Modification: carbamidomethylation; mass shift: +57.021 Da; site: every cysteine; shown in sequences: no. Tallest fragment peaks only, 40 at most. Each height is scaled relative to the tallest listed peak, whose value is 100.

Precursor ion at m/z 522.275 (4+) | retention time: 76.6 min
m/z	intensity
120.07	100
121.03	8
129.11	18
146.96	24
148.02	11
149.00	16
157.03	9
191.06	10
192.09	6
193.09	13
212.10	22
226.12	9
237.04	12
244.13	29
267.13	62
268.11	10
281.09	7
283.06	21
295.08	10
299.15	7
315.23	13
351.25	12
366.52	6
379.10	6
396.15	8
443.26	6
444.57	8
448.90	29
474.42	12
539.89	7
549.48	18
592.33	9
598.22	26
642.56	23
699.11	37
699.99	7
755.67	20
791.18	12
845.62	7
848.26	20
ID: FFPNAILADHDMSAIKAPK
Confidence: secure, 99%
Other contenders: none
Modifications: none | Formula: C96H148N24O26S | Calculated mass: 2085.0717 Da | Intensity explained: 60% | Neutral mass: 2085.071 Da
Identified fragments:
m/z 120.07: Imm-F
m/z 129.11: y1-H2O
m/z 146.96: y1
m/z 226.12: y2-H2O
m/z 244.13: y2
m/z 267.13: a2
m/z 295.08: b2
m/z 315.23: y3
m/z 366.52: y10 3+
m/z 443.26: y4
m/z 549.48: y10 2+
m/z 642.56: y12 2+
m/z 699.11: y13 2+
m/z 755.67: y14 2+
m/z 791.18: y15 2+
m/z 845.62: y8
m/z 848.26: y16 2+

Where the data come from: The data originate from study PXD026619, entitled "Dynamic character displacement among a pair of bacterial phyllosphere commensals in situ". The study covers Rhizobium sp. Leaf68 and Sphingomonas sp. Leaf257. The digestion used trypsin. Acquisition: HCD on Orbitrap Fusion. Fragment masses are of low resolution, good to about 0.5 m/z.